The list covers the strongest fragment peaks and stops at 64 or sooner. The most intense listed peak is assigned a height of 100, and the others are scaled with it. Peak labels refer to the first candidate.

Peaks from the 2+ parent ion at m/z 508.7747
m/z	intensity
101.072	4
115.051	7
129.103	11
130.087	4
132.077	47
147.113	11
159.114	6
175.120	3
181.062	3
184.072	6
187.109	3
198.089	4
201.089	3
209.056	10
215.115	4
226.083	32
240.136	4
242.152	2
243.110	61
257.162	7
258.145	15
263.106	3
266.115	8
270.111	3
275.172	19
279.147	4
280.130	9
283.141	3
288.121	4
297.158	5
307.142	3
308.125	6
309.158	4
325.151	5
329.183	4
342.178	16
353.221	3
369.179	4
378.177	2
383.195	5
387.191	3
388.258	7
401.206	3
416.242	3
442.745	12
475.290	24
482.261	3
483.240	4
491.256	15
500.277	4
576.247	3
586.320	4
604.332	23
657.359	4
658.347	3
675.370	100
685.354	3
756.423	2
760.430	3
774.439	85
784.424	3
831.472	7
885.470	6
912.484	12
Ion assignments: 147.11 y1 +K; 275.17 y2 +Q; 388.26 y3 +I; 475.29 y4 +S; 604.33 y5 +E; 675.37 y6 +A; 774.44 y7 +V; 243.11 b2 +NQ; 342.18 b3 +V; 129.10 y1-18; 130.09 y1-17; 257.16 y2-18; 258.15 y2-17; 586.32 y5-18; 657.36 y6-18; 658.35 y6-17; 329.18 y6-18(2+); 756.42 y7-18; 885.47 y8-17; 442.75 y8-18(2+); 226.08 b2-17; 325.15 b3-17; 215.12 a2; 201.09 internal AE; 242.15 internal IQ; 270.11 internal AES-18; 288.12 internal AES; 387.19 internal VAES; 401.21 internal AESI; 101.07 immonium Q
Leading candidate: NQVAESIQK
ID confidence: very strong
Also possible: -
Error: +4.9 ppm
Precursor neutral mass: 1015.535 Da
Residues the ladder does not order: N1-Q2

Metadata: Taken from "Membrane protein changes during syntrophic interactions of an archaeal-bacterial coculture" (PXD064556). The study's record names Nitratidesulfovibrio vulgaris str. Hildenborough and Methanococcus maripaludis S2. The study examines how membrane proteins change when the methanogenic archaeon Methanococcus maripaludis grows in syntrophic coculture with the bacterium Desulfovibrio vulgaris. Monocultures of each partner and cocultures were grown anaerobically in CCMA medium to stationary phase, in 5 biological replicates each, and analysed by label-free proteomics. Conditions of this sample: material: whole cells; medium: CCMA medium, anaerobic, 37 °C; time: stationary phase. The protein sample was treated with trypsin for digestion. Mass spectrometer: Orbitrap Exploris 480. Fragmentation method: HCD.